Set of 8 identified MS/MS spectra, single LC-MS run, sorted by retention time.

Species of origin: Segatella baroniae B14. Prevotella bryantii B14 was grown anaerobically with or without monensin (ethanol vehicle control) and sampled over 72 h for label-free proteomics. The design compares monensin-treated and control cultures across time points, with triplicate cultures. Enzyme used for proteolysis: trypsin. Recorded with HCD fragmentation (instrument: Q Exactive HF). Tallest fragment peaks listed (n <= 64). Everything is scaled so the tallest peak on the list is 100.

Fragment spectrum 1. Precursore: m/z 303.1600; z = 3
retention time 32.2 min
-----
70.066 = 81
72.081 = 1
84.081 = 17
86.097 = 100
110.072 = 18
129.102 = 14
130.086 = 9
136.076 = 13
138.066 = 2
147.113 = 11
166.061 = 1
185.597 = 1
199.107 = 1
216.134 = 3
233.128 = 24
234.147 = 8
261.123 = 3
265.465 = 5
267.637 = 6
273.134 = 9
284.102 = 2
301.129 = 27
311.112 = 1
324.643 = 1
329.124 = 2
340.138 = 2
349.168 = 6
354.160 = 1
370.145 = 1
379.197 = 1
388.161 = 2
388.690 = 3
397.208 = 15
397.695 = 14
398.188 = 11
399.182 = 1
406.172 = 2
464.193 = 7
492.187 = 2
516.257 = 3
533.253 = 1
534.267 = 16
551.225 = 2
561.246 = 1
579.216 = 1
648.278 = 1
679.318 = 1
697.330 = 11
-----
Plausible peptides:
1. LPYHYSK - 0.99
Error: -2.0 ppm; Intensity explained: 92%
Matched peaks: 70.066 Imm-P, 84.081 Imm-K-NH3, 86.097 Imm-L/I, 110.072 Imm-H, 129.102 y1-H2O, 130.086 y1-NH3, 136.076 Imm-Y, 147.113 y1, 199.107 y3²⁺, 216.134 y2-H2O, 233.128 int PY-CO, 234.147 y2, 261.123 int PY, 265.465 y6³⁺, 267.637 y4²⁺, 273.134 int YH-CO, 301.129 int YH, 349.168 y5²⁺, 379.197 y3-H2O, 388.161 int HYS, 388.690 y6-H2O²⁺, 397.208 y3, 397.695 y6²⁺, 464.193 int YHY, 516.257 y4-H2O, 534.267 y4, 551.225 int YHYS, 561.246 int PYHY, 648.278 int PYHYS, 679.318 y5-H2O, 697.330 y5

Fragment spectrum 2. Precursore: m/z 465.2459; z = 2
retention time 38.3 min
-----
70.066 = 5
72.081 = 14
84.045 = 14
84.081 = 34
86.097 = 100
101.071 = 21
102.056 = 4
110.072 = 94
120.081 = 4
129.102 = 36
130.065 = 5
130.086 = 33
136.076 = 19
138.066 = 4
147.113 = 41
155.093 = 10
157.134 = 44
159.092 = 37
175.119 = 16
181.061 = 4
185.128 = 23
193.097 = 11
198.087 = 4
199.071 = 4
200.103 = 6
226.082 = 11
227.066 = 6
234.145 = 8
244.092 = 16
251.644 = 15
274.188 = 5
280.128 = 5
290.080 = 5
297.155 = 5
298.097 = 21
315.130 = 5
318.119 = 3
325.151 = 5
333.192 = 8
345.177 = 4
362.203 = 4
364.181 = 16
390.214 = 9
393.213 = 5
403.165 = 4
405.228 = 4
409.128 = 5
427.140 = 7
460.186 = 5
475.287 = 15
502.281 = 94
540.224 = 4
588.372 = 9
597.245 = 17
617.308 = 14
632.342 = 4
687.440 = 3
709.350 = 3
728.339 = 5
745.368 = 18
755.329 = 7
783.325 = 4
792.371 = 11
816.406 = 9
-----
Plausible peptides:
1. LAQDPMVR - 0.99
Error: -3.0 ppm; Intensity explained: 43%
Matched peaks: 70.066 Imm-P, 72.081 Imm-V, 84.045 Imm-Q-NH3, 86.097 Imm-L/I, 101.071 Imm-Q, 157.134 a2, 175.119 y1, 185.128 b2, 251.644 y4²⁺, 274.188 y2, 315.130 int AQD, 364.181 y6-H2O²⁺, 405.228 y3, 502.281 y4, 617.308 y5, 728.339 y6-NH3, 745.368 y6, 816.406 y7
Likely interfering peptide: HC[Carbamidomethyl]ELGWK, charge 2, m/z 465.22; its peaks: 147.113 y1, 298.097 b2, 333.192 y2, 390.214 y3, 427.140 b3, 540.224 b4, 597.245 b5, 632.342 y5, 783.325 b6, 792.371 y6

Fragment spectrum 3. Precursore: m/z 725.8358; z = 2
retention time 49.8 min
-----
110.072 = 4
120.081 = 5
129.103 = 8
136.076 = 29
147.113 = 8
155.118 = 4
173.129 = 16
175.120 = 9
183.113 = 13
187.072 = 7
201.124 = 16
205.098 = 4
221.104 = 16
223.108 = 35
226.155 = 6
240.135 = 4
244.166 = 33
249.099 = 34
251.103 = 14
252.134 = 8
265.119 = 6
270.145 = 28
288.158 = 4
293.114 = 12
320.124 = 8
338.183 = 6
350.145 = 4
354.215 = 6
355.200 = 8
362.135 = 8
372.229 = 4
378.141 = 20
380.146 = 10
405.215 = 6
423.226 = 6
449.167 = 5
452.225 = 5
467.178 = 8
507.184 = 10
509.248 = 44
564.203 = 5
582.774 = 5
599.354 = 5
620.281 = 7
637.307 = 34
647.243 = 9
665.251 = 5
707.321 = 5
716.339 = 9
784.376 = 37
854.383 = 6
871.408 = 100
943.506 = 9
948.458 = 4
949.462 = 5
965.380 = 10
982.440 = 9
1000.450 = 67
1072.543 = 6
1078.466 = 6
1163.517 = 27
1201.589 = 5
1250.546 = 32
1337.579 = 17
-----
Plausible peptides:
1. LSSYESFQGNYR - 0.99
Error: +3.2 ppm; Intensity explained: 67%
Matched peaks: 120.081 Imm-F, 136.076 Imm-Y, 173.129 a2, 175.120 y1, 183.113 b2-H2O, 201.124 b2, 223.108 int SY-CO, 251.103 int SY, 265.119 int YE-CO, 270.145 b3-H2O, 288.158 b3, 293.114 int YE, 338.183 y2, 362.135 int SYE-H2O, 380.146 int SYE, 452.225 y3, 467.178 int SSYE, 509.248 y4, 620.281 y5-NH3, 637.307 y5, 784.376 y6, 854.383 y7-NH3, 871.408 y7, 982.440 y8-H2O, 1000.450 y8, 1163.517 y9, 1250.546 y10, 1337.579 y11

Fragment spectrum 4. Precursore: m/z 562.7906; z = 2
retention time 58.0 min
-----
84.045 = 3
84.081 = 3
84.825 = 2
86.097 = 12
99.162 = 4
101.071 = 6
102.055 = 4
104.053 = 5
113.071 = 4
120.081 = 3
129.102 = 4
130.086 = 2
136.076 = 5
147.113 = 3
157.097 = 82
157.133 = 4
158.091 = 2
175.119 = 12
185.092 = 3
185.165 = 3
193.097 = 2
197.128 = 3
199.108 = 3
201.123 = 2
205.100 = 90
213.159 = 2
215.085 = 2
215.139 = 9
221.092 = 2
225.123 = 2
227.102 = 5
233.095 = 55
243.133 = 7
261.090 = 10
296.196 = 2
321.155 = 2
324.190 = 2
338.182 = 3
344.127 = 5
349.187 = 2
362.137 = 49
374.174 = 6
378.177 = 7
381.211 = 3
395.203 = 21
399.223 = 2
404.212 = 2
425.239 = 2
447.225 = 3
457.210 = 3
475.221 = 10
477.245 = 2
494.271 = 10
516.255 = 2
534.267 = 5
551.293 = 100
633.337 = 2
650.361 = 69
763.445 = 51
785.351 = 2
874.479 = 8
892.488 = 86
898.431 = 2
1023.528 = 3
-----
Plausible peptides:
1. TMELVGVGYR - 0.99
Error: -2.6 ppm; Intensity explained: 92%
Matched peaks: 84.045 Imm-E-H2O, 86.097 Imm-L/I, 102.055 Imm-E, 104.053 Imm-M, 129.102 int VG-CO, 136.076 Imm-Y, 157.097 int VG, 158.091 y1-NH3, 175.119 y1, 185.165 int LV-CO, 193.097 int GY-CO, 205.100 a2, 213.159 int LV, 215.085 b2-H2O, 215.139 int EL-CO, 221.092 int GY, 225.123 int EL-H2O, 233.095 b2, 243.133 int EL, 261.090 int ME, 321.155 y2-NH3, 338.182 y2, 344.127 b3-H2O, 362.137 b3, 374.174 int MEL, 378.177 y3-NH3, 395.203 y3, 399.223 int ELVG, 447.225 a4, 457.210 b4-H2O, 475.221 b4, 477.245 y4-NH3, 494.271 y4, 534.267 y5-NH3, 551.293 y5, 633.337 y6-NH3, 650.361 y6, 763.445 y7, 874.479 y8-H2O, 892.488 y8, 1023.528 y9

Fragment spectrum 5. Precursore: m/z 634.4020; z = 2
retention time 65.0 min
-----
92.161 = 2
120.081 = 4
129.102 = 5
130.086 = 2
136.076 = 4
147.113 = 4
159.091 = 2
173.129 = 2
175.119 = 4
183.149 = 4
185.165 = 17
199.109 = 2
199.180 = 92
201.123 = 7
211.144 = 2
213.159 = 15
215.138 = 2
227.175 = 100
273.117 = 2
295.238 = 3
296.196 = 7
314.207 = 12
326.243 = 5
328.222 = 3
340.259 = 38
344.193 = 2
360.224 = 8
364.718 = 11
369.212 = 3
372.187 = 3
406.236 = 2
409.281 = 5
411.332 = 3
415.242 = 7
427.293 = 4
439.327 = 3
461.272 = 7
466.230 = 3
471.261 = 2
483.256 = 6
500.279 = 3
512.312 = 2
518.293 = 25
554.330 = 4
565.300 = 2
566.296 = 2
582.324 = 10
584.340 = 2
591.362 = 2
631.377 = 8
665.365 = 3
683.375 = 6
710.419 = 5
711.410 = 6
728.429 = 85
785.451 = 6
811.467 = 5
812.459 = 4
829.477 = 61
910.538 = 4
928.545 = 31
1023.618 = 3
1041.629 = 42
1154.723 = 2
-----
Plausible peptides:
1. IILVTPIGTNVK - 0.99
Error: -1.3 ppm; Intensity explained: 91%
Matched peaks: 129.102 y1-H2O, 130.086 y1-NH3, 147.113 y1, 173.129 int VT-CO, 183.149 int PI-CO, 185.165 int LV-CO, 199.109 int TP, 199.180 a2, 201.123 int VT, 211.144 int PI, 213.159 int LV, 227.175 b2, 273.117 int GTN, 296.196 int LVT-H2O, 314.207 int LVT, 326.243 int ILV, 340.259 b3, 360.224 y3, 364.718 y7²⁺, 369.212 int TPIG, 372.187 int GTNV, 406.236 y8-H2O²⁺, 411.332 a4, 415.242 y8²⁺, 427.293 int ILVT, 439.327 b4, 461.272 y4, 483.256 int PIGTN, 500.279 y5-H2O, 512.312 y10-H2O²⁺, 518.293 y5, 582.324 int PIGTNV, 631.377 y6, 710.419 y7-H2O, 711.410 y7-NH3, 728.429 y7, 811.467 y8-H2O, 829.477 y8, 910.538 y9-H2O, 928.545 y9, 1023.618 y10-H2O, 1041.629 y10, 1154.723 y11

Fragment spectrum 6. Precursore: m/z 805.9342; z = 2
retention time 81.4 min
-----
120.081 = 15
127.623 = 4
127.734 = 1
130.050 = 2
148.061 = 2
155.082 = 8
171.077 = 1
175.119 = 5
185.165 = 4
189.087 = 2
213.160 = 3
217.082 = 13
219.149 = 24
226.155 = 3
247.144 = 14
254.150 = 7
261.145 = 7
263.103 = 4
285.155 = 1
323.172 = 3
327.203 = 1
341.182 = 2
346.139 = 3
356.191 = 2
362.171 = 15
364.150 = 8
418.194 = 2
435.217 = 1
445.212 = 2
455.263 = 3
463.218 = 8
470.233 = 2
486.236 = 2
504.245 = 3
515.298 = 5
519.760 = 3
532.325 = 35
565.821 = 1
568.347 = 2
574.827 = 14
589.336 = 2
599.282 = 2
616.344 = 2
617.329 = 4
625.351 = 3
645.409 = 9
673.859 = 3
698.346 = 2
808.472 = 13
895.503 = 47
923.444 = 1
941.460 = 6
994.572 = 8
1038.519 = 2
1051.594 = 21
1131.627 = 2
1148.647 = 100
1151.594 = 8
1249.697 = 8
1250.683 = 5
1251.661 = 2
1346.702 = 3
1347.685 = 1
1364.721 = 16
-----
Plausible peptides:
1. VFDTPGVSYIPFIR - 0.99
Error: +2.1 ppm; Intensity explained: 85%
Matched peaks: 120.081 Imm-F, 155.082 int PG, 175.119 y1, 189.087 int DT-CO, 217.082 int DT, 219.149 a2, 247.144 b2, 254.150 int PGV, 263.103 int FD, 341.182 int PGVS, 346.139 int FDT-H2O, 362.171 b3, 364.150 int FDT, 445.212 b4-H2O, 463.218 b4, 504.245 int PGVSY, 515.298 y4-NH3, 532.325 y4, 565.821 y10-H2O²⁺, 574.827 y10²⁺, 599.282 b6-H2O, 616.344 y11-H2O²⁺, 617.329 int PGVSYI, 625.351 y11²⁺, 645.409 y5, 673.859 y12-H2O²⁺, 698.346 b7-H2O, 808.472 y6, 895.503 y7, 994.572 y8, 1051.594 y9, 1131.627 y10-NH3, 1148.647 y10, 1249.697 y11, 1346.702 y12-H2O, 1347.685 y12-NH3, 1364.721 y12
Likely interfering peptide: VGQAVLEEDPLVVIE, charge 2, m/z 805.44; its peaks: 148.061 y1, 261.145 y2, 285.155 b3, 356.191 b4, 455.263 b5, 568.347 b6, 941.460 b9, 1151.594 b11

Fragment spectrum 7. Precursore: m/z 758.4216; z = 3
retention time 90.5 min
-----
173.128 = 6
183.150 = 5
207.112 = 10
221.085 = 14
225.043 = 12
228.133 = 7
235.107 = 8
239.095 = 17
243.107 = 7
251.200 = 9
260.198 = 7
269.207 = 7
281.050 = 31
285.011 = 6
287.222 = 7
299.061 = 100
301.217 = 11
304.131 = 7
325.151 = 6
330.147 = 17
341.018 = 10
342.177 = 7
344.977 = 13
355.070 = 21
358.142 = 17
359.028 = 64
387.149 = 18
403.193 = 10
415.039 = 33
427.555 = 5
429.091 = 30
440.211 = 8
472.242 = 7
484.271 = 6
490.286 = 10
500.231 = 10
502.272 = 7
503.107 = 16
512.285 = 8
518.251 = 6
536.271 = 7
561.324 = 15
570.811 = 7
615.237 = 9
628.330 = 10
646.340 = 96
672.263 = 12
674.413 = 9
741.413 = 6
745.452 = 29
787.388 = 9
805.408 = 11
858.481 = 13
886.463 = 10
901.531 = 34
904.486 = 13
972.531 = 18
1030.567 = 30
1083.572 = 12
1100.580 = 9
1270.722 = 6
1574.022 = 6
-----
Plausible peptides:
1. YASVGDVIVVAVQNVIPSSDLK - 0.90
Error: +5.1 ppm; Intensity explained: 30%
Matched peaks: 207.112 a2, 235.107 b2, 260.198 y2, 304.131 b3-H2O, 342.177 int VQN, 387.149 int PSSD, 403.193 b4-H2O, 500.231 int PSSDL, 628.330 y6-H2O, 646.340 y6, 741.413 y7-H2O, 787.388 b8-H2O, 805.408 b8, 858.481 y8, 886.463 b9-H2O, 904.486 b9, 972.531 y9, 1083.572 y10-NH3, 1100.580 y10, 1270.722 y12

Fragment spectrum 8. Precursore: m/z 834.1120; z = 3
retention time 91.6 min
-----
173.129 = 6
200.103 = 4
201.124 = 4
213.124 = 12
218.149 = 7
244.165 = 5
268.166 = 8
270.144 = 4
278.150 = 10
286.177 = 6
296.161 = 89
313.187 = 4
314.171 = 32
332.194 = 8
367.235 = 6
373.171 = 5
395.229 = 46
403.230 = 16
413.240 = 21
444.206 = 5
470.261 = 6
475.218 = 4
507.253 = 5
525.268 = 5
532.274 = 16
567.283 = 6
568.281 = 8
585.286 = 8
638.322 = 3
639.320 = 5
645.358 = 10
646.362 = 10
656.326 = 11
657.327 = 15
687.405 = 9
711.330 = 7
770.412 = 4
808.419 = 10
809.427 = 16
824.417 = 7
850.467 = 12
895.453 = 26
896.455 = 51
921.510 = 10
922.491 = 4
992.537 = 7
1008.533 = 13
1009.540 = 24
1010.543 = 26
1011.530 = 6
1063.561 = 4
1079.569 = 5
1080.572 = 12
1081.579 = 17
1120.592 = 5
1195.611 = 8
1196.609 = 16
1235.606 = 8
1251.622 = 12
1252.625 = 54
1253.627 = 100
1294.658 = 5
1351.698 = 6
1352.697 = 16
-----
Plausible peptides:
1. [Gln->pyro-Glu]-QLAQTEGLLVGISSGAAAYGAIEVAK - 0.90
Error: -3.2 ppm; Intensity explained: 28%
Matched peaks: 200.103 int GAA, 201.124 y2-NH3, 218.149 y2, 268.166 a3, 278.150 b3-H2O, 296.161 b3, 313.187 int LAQ, 314.171 int AIE, 413.240 int EGLL, 507.253 b5-H2O, 525.268 b5, 639.320 y14-NH3²⁺, 687.405 y7, 711.330 b7, 824.417 b8, 850.467 y8, 921.510 y9, 992.537 y10, 1063.561 y11, 1120.592 y12, 1294.658 y14